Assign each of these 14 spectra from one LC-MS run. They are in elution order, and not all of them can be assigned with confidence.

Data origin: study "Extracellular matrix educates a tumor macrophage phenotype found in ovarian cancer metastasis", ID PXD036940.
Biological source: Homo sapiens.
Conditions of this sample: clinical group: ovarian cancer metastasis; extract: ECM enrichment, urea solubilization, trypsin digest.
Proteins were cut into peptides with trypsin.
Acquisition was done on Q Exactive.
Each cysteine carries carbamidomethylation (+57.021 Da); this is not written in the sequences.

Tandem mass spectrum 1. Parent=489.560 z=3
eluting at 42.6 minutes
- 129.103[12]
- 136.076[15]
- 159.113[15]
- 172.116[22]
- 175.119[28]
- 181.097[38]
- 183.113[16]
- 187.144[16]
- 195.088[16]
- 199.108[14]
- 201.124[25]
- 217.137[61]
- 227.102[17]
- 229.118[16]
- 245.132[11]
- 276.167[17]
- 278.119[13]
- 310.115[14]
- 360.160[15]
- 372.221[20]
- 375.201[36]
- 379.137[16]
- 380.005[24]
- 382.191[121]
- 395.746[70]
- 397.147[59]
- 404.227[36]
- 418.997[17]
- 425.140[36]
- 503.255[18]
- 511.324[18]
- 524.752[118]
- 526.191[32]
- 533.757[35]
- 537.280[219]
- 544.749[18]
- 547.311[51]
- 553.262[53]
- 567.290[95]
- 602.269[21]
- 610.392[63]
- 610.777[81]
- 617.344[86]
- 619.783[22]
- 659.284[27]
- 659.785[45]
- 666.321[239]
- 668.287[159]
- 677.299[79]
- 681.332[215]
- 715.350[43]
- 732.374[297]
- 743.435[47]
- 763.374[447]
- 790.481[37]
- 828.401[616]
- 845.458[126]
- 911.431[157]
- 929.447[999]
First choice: LDDGHTFNYQTR
Confidence: very high
Runners-up: nothing close
Mods: none | Calculated mass: 1465.6586 Da | From protein: Neutral alpha-glucosidase AB (GANAB, Q14697)
Fragment ions:
immonium Y	136.076
y1+	175.119
int. GH	195.088
a2+	201.124
b2+	229.118
y2+	276.167
int. DGH	310.115
y3+	404.227
int. DDGH	425.140
y8-H2O++	524.752
y8++	533.757
y9-H2O++	553.262
y4+	567.290
y10-H2O++	610.777
y10++	619.783
y11-H2O++	668.287
y11++	677.299
y5+	681.332
y6+	828.401
y7-H2O+	911.431
y7+	929.447

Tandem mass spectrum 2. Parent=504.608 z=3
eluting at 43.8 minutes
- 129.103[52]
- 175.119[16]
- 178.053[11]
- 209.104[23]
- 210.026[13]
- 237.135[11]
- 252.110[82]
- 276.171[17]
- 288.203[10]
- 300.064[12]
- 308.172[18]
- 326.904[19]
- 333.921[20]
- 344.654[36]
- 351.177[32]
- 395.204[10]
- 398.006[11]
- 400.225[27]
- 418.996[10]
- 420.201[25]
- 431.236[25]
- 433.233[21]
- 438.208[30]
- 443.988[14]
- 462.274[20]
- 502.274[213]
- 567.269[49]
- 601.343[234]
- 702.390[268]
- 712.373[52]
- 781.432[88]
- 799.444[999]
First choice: (+43.01)-AHVSFKPTVAQQR
Confidence: high
Runners-up: nothing close
Mods: carbamylation on the N-terminus | Calculated mass: 1510.8005 Da | From protein: Inter-alpha-trypsin inhibitor heavy chain H2 (ITIH2, P19823)
Fragment ions:
y1+	175.119
int. HV	237.135
b2+	252.110
int. FK	276.171
b3+	351.177
y7++	400.225
b4-H2O+	420.201
y3+	431.236
b4+	438.208
int. VSFK	462.274
y4+	502.274
b5-H2O+	567.269
y5+	601.343
y6+	702.390
y7-H2O+	781.432
y7+	799.444

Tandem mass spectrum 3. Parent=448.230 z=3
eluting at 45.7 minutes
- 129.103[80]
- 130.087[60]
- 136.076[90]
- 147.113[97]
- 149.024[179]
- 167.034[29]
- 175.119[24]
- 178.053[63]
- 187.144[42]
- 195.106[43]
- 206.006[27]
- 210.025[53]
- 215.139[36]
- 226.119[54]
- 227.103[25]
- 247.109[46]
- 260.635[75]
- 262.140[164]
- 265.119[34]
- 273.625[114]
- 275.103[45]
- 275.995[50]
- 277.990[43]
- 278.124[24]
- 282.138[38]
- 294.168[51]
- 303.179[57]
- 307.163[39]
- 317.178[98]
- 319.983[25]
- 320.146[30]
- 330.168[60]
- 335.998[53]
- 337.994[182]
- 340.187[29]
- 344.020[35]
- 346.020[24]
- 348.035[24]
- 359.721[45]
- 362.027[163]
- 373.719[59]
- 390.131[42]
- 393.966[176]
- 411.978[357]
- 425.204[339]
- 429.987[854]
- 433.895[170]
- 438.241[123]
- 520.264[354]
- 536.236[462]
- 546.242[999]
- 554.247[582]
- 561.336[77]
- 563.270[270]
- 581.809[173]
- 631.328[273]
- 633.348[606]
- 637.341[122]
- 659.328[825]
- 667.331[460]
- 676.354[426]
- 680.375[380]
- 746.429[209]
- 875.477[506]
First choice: none found

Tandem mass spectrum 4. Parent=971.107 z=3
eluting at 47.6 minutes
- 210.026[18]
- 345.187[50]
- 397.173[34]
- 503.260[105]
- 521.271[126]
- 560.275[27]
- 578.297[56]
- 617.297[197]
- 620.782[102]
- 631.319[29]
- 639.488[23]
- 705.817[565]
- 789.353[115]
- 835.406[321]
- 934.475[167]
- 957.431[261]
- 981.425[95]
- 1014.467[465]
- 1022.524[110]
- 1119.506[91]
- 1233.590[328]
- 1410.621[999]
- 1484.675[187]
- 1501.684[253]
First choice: GPP(+15.99)GPVGP(+15.99)P(+15.99)GSNGPVGEP(+15.99)GPEGPAGNDGTP(+15.99)GR
Confidence: very low
Runners-up: nothing close
Fragment ions:
y3+	345.187
int. EP(+15.99)GP	397.173
y5+	503.260
b6+	521.271
b7-H2O+	560.275
b7+	578.297
y13++	620.782
y15++	705.817
y8+	789.353
y10+	957.431
y11+	1014.467
b13+	1119.506
y15+	1410.621
b17-NH3+	1484.675
b17+	1501.684

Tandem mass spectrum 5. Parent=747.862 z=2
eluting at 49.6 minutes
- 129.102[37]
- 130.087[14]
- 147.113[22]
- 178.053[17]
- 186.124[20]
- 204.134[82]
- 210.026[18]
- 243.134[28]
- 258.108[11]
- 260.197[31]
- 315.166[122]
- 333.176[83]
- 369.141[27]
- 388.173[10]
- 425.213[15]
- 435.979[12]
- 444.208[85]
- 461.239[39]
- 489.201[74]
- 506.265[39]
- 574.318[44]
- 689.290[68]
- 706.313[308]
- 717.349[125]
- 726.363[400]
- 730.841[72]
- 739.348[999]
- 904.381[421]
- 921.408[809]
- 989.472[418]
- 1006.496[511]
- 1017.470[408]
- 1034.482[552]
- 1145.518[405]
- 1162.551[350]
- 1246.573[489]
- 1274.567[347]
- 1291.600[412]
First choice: (+43.01)-REFTESQLQEGK
Confidence: low
Runners-up: nothing close
Fragment ions:
y1-H2O+	129.102
y1-NH3+	130.087
y1+	147.113
y2-H2O+	186.124
y2+	204.134
int. QE	258.108
y3-H2O+	315.166
y3+	333.176
b6-H2O++	388.173
y4-NH3+	444.208
y4+	461.239
y5+	574.318
b5-NH3+	689.290
b5+	706.313
precursor-NH3++	739.348
b7-NH3+	904.381
b7+	921.408
a8+	1006.496
b8-NH3+	1017.470
b8+	1034.482
b9-NH3+	1145.518
b9+	1162.551
b10-NH3+	1274.567
b10+	1291.600

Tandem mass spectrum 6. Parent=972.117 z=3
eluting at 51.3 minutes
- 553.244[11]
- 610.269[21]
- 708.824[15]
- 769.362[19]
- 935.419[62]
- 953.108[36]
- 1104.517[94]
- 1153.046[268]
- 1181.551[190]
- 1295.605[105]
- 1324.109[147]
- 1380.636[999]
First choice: GPP(+15.99)GPMGPPGLAGPP(+15.99)GESGREGAP(+15.99)GAEGSP(+15.99)GR
Confidence: very low
Runners-up: nothing close
Fragment ions:
b6+	553.244
b7+	610.269
y15++	708.824
y20++	935.419
y31+++	953.108
y24++	1104.517
y25++	1153.046
y26++	1181.551
y28++	1295.605
y29++	1324.109
y30++	1380.636

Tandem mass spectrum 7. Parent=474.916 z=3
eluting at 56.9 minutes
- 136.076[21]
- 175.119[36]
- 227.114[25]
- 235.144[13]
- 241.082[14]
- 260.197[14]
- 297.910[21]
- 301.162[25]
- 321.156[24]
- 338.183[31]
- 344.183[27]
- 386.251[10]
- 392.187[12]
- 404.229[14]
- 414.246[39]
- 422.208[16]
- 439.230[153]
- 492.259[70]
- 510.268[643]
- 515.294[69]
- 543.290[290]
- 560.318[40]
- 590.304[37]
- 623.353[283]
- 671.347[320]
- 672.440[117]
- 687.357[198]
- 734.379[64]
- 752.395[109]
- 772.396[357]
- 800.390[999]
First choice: (+43.01)-TRLEQEIATYR
Confidence: high
Runners-up: nothing close
Mods: carbamylation on the N-terminus | Calculated mass: 1421.7263 Da
Fragment ions:
immonium Y	136.076
y1+	175.119
b2+	301.162
y2-NH3+	321.156
y2+	338.183
a3+	386.251
b6-NH3++	392.187
b3+	414.246
y3-NH3+	422.208
y3+	439.230
y4-H2O+	492.259
y4+	510.268
a4+	515.294
b4+	543.290
y5+	623.353
b5+	671.347
y6-H2O+	734.379
y6+	752.395
a6+	772.396
b6+	800.390

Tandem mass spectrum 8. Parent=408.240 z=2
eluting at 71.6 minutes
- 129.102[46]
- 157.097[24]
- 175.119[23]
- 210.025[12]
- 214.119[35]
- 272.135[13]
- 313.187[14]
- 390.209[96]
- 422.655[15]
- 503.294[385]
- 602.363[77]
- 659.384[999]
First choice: (+43.01)-IGVITNR
Confidence: high
Runners-up: nothing close
Mods: carbamylation on the N-terminus | Calculated mass: 814.4661 Da | From protein: Small ribosomal subunit protein eS4, X isoform (RPS4X, P62701)
Fragment ions:
a1+	129.102
b1+	157.097
y1+	175.119
b2+	214.119
y2-NH3+	272.135
b3+	313.187
y3+	390.209
y4+	503.294
y5+	602.363
y6+	659.384

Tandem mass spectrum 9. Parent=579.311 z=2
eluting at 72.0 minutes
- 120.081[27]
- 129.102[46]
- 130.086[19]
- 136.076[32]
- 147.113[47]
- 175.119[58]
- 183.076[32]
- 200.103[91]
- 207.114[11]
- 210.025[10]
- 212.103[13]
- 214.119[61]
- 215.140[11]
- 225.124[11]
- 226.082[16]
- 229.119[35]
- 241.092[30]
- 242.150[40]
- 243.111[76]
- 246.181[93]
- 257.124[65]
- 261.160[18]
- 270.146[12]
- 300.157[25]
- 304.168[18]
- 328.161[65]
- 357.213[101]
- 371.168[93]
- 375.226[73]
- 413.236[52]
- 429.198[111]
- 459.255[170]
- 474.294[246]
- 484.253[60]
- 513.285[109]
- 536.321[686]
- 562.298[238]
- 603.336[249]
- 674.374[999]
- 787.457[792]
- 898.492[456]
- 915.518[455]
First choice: (+43.01)-AQQLAEVEVK
Confidence: high
Runners-up: nothing close
Mods: carbamylation on the N-terminus | Calculated mass: 1156.6088 Da | From protein: Major vault protein (MVP, Q14764)
Fragment ions:
y1-H2O+	129.102
y1-NH3+	130.086
y1+	147.113
b2-NH3+	226.082
int. EV	229.119
int. QL	242.150
b2+	243.111
y2+	246.181
int. QQ	257.124
int. AEV	300.157
y3-H2O+	357.213
b3+	371.168
y3+	375.226
int. AEVE	429.198
y4+	474.294
b4+	484.253
y9-H2O++	513.285
y5+	603.336
y6+	674.374
y7+	787.457
y8-NH3+	898.492
y8+	915.518

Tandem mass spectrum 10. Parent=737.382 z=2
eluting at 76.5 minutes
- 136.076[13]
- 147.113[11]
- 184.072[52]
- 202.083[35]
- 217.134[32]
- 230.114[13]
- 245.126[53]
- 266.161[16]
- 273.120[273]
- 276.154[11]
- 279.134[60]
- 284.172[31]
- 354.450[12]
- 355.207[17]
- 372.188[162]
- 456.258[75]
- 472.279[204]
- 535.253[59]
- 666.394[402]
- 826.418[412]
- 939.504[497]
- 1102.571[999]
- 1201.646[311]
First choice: (+43.01)-TGAVYLCPLTAHK
Confidence: high
Runners-up: nothing close
Mods: carbamylation on the N-terminus | Calculated mass: 1472.7446 Da | From protein: Integrin alpha-3 (ITGA3, P26006)
Fragment ions:
immonium Y	136.076
y1+	147.113
b2-H2O+	184.072
b2+	202.083
a3+	245.126
y2-H2O+	266.161
b3+	273.120
y2+	284.172
y3+	355.207
b4+	372.188
y4+	456.258
b5+	535.253
y6+	666.394
y7+	826.418
y8+	939.504
y9+	1102.571
y10+	1201.646

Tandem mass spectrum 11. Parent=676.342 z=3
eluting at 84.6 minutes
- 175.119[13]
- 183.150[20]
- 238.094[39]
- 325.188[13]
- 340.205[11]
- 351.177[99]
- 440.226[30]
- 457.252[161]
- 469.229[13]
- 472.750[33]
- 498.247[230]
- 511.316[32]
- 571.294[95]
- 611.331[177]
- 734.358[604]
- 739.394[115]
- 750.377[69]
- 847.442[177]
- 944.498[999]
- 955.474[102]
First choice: (+43.01)-GHLFLQTDQPIYNPGQR
Confidence: high
Runners-up: nothing close
Mods: carbamylation on the N-terminus | Calculated mass: 2026.0021 Da
Fragment ions:
y1+	175.119
b2+	238.094
b3+	351.177
y4-NH3+	440.226
y4+	457.252
b8-H2O++	469.229
y8++	472.750
b4+	498.247
y5+	571.294
b5+	611.331
y6+	734.358
b6+	739.394
y7+	847.442
y8+	944.498
b8+	955.474

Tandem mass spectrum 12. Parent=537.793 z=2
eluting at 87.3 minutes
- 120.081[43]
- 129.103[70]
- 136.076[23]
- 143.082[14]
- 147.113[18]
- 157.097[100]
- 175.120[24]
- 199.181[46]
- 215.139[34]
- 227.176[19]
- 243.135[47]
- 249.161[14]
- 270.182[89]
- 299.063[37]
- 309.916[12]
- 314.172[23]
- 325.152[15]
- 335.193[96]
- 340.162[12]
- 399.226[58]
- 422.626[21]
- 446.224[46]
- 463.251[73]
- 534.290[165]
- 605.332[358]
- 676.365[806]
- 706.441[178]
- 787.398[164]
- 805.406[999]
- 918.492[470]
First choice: (+43.01)-LLEAAAQSTK
Confidence: high
Runners-up: nothing close
Mods: carbamylation on the N-terminus | Calculated mass: 1073.5717 Da | From protein: Plectin (PLEC, Q15149)
Fragment ions:
a1+	129.103
int. AA	143.082
y1+	147.113
b1+	157.097
int. LE-CO	215.139
int. LE	243.135
b2+	270.182
int. LEA	314.172
y3+	335.193
b3+	399.226
y4-NH3+	446.224
y4+	463.251
y5+	534.290
y6+	605.332
y7+	676.365
y8-H2O+	787.398
y8+	805.406
y9+	918.492

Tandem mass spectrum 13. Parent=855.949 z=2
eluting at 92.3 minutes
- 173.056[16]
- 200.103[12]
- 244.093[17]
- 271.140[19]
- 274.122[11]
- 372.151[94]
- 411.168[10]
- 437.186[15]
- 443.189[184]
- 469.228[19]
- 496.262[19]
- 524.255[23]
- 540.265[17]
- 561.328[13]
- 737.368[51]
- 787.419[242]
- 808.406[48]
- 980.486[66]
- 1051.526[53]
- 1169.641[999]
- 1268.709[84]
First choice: (+43.01)-EAQAVPATLPELEATK
Confidence: low
Runners-up: nothing close
Fragment ions:
b1+	173.056
int. AQ	200.103
b2+	244.093
int. AQA	271.140
b3+	372.151
b4+	443.189
int. PELE	469.228
int. PELEA	540.265
y5+	561.328
y7+	787.419
y11+	1169.641
y12+	1268.709

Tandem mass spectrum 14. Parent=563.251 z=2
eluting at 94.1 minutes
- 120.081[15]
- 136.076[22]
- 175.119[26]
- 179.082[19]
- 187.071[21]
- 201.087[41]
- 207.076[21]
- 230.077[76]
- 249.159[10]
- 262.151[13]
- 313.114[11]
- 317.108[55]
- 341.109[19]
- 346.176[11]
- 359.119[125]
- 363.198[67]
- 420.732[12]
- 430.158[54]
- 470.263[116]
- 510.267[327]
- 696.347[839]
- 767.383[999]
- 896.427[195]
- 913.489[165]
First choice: (+43.01)-DAEAWFTSR
Confidence: high
Runners-up: nothing close
Mods: carbamylation on the N-terminus | Calculated mass: 1124.4887 Da | From protein: Keratin, type I cytoskeletal 19 (KRT19, P08727)
Fragment ions:
immonium F	120.081
y1+	175.119
int. AE	201.087
b2+	230.077
y2+	262.151
b3-H2O+	341.109
y3-NH3+	346.176
b3+	359.119
y3+	363.198
b4+	430.158
y4+	510.267
y5+	696.347
y6+	767.383
y7+	896.427